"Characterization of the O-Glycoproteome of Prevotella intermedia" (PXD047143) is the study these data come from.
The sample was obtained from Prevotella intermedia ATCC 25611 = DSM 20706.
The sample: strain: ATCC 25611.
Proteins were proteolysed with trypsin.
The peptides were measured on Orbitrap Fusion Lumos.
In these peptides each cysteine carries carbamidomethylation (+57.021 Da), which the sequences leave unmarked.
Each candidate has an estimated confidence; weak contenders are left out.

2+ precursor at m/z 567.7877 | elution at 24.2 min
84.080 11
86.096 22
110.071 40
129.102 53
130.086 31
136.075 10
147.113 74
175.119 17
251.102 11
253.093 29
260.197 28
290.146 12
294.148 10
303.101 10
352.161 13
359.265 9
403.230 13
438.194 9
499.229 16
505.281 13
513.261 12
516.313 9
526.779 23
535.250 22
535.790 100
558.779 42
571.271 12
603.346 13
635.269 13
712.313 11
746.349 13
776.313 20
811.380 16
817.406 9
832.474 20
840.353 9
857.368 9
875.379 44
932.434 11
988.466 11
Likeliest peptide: (+42.01)-MEDKTEVIK (confidence 75%)
Neutral mass: 1133.561 Da
Matched peaks: 147.11 [y1+] | 260.20 [y2+] | 359.27 [y3+] | 832.47 [y7+] | 303.10 [b2+] | 776.31 [b6+] | 875.38 [b7+] | 438.19 [b7++] | 988.47 [b8+] | 129.10 [y1-H2O+] | 130.09 [y1-NH3+] | 857.37 [b7-H2O+] | 558.78 [prec-H2O++] | 84.08 [K-NH3 immonium] | 86.10 [L/I immonium]